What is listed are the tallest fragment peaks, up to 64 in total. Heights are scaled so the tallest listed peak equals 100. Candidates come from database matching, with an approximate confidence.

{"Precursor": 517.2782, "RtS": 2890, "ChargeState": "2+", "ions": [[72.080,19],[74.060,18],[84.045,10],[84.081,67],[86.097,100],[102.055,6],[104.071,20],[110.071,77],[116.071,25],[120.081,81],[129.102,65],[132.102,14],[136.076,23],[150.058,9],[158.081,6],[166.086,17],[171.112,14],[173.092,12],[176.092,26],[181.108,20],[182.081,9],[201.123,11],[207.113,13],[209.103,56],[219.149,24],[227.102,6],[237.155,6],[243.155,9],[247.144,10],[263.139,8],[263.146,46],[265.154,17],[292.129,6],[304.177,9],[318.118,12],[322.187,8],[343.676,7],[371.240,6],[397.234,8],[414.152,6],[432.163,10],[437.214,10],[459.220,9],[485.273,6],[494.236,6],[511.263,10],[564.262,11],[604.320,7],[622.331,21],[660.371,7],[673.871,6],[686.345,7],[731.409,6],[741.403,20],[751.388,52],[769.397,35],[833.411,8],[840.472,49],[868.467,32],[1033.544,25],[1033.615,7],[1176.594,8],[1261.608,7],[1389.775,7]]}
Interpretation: HAIDGKFVF (99%)
Elemental formula: C50H72N12O12
Precursor mass error: +2.5 ppm
Stretches of unproven order: H1-A2
What each peak is:
| m/z | ion |
|---|---|
| 72.080 | immonium V |
| 84.081 | immonium K-NH3 |
| 86.097 | immonium L/I |
| 110.071 | immonium H |
| 120.081 | immonium F |
| 166.086 | y1 |
| 181.108 | a2 |
| 209.103 | b2 |
| 247.144 | y2-H2O |
| 265.154 | y2 |
| 304.177 | b3-H2O |
| 322.187 | b3 |
| 437.214 | b4 |
| 494.236 | b5 |
| 604.320 | b6-H2O |
| 622.331 | b6 |
| 741.403 | a7 |
| 751.388 | b7-H2O |
| 769.397 | b7 |
| 840.472 | a8 |
| 868.467 | b8 |
| 1033.544 | parent |

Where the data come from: The study covers Homo sapiens and Human immunodeficiency virus 1. Conditions of this sample: strain: CD4.221-C*12:02; material: B lymphoblastoid cells; treatment: HIV-1 NL4-3 PolV472A infection; genotype: virus Pol V472A mutant; time: 3 days post infection; extract: HLA class I peptides (W6/32 immunoprecipitation); fraction: odd fraction pool. There was no protease digestion in this experiment. Acquired on Q Exactive HF.